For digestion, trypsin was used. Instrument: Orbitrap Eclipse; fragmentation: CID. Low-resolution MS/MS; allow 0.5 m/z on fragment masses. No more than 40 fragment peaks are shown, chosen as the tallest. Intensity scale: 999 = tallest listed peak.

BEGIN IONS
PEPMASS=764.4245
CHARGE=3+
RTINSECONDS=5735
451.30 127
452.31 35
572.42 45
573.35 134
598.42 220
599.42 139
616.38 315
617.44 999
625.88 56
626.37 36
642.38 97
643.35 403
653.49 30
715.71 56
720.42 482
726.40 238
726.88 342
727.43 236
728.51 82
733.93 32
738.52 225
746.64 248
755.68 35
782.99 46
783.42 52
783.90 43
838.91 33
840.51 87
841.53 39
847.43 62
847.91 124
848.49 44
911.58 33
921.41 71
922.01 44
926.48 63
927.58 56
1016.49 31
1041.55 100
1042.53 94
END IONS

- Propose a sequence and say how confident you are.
  [+304.2071]-TM[+15.9949]FLLDPAGNALEFK[+304.2071]
Est. probability: 99%

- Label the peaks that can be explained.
  - 451.30: y1
- 598.42: y2
- 727.43: y3
- 840.51: y4
- 911.58: y5
- 625.88: y9(2+)
- 926.48: b5
- 1041.55: b6
- 726.40: b11(2+)
- 782.99: b12(2+)
- 847.91: b13(2+)
- 452.31: y1 isotope
- 728.51: y3 isotope
- 841.53: y4 isotope